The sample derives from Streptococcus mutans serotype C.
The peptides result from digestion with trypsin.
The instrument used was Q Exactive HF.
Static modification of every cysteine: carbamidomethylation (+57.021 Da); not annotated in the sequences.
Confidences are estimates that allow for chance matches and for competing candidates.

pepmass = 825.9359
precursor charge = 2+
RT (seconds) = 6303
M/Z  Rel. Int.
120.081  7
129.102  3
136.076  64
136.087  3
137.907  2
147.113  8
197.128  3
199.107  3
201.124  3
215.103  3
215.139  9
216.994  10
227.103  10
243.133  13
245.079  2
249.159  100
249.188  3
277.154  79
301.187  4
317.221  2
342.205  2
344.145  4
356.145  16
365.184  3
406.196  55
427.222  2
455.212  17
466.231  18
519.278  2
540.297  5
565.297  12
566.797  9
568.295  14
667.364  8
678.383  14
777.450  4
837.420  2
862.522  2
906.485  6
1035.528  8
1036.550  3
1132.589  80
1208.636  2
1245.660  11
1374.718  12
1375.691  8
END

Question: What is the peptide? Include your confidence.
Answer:
#1 YLELPEEVLVTSMK (firm, 99%)

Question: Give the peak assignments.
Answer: 147.113 (y1); 365.184 (y3); 466.231 (y4); 565.297 (y5); 678.383 (y6); 777.450 (y7); 906.485 (y8); 1035.528 (y9); 1132.589 (y10); 566.797 (y10²⁺); 1245.660 (y11); 1374.718 (y12); 277.154 (b2); 406.196 (b3); 519.278 (b4); 129.102 (y1-H2O); 249.159 (a2); 199.107 (internal PE-CO); 201.124 (internal VT); 215.139 (internal LE-CO); 227.103 (internal PE); 243.133 (internal LE); 356.145 (internal PEE); 455.212 (internal PEEV); 568.295 (internal PEEVL); 667.364 (internal PEEVLV); 136.076 (imm(Y))

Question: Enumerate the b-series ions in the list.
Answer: b2, b3 and b4.